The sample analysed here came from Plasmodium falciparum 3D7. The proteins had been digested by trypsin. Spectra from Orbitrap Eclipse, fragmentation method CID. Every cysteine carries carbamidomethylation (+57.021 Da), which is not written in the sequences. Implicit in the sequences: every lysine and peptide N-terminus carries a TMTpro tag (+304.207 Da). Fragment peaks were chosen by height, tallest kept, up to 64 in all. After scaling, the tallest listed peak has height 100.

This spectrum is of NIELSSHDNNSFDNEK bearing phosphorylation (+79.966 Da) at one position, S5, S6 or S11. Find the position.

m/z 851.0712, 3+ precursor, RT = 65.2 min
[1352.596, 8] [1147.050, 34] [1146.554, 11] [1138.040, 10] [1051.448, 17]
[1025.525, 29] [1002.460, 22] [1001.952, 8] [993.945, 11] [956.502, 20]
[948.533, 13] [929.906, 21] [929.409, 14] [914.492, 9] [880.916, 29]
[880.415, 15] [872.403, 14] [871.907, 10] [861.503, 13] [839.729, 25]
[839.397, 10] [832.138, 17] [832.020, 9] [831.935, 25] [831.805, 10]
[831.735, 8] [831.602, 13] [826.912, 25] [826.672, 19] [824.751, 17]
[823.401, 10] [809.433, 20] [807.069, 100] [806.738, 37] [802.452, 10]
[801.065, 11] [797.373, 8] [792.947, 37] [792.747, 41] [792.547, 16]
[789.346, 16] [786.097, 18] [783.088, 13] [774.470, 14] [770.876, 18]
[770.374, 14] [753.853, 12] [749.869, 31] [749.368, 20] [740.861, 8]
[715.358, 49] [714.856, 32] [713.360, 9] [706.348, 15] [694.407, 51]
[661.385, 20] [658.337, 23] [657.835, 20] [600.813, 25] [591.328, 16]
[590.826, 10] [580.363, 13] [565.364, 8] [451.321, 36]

It is on S11, making the peptide NIELSSHDNNS(ph)FDNEK. Evidence: b(8)++ at 600.813, b(9)++ at 657.835 and b(10)++ at 714.856. Fits S11. Does not fit S6. ion(s): b(8)++ at 600.813, b(9)++ at 657.835 and b(10)++ at 714.856 | fits: S11 | does not fit: S5.

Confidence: 99%
Labelled peaks:
y(1) 451.321
y(2) 580.363
y(3) 694.407
y(4) 809.433
y(5) 956.502
b(3) 661.385
b(4) 774.470
b(5) 861.503
b(6) 948.533
b(8)++ 600.813
b(9)++ 657.835
b(10)++ 714.856
b(13)++ 929.409
y(6)-H3PO4 1025.525
b(10)-NH3++ 706.348
b(11)-H3PO4++ 749.368
b(11)-H2O++ 789.346
b(13)-H3PO4++ 880.415
b(15)-H3PO4++ 1001.952
b(9)++ 13C 658.337
b(10)++ 13C 715.358
b(11)-H3PO4++ 13C 749.869
b(13)-H3PO4++ 13C 880.916
b(13)++ 13C 929.906